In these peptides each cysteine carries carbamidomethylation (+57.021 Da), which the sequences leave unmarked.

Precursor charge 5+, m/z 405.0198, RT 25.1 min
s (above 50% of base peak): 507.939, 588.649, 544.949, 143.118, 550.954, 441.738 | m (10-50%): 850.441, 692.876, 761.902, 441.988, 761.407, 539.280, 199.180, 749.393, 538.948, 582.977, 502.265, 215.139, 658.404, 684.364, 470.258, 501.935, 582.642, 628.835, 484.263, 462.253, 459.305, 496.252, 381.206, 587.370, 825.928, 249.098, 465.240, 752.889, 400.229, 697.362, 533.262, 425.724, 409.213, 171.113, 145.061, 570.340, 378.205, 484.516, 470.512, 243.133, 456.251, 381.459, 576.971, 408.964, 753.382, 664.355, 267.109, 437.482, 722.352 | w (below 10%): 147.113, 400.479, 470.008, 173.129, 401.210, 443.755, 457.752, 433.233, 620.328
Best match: SGLIEHQRIHTGERPYK (prob. 99%)
Modifications: none; Monoisotopic mass: 2020.0603 Da; Error: +1.2 ppm; Bond coverage: 9 of 16; From protein: Zinc finger protein with KRAB and SCAN domains 8 (ZKSCAN8, Q15776); Protein positions: 503-519; Taxon: Homo sapiens; Neutral mass: 2020.063 Da; Residues whose order the peaks leave open: S1-G2, Q7-H10, G12-R14, P15-Y16
Ion assignments: 145.061 b2, 147.113 y1, 425.724 y7++, 462.253 y11+++, 507.939 y12+++, 538.948 b14+++, 539.280 b14+++ iso1, 550.954 y13+++, 588.649 y14+++, 620.328 y10-NH3++, 684.364 y11-NH3++, 692.876 y11++, 749.393 y6, 752.889 y12-NH3++, 761.407 y12++, 761.902 y12++ iso1, 825.928 y13++, 850.441 y7

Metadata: Sampled organism(s): Homo sapiens. Experimental condition: strain: U2OS; treatment: hydroxyurea; time: 24 h; extract: His10-SUMO-2 conjugate purification (denaturing). Digestion of the proteins employed trypsin. Fragmentation = HCD.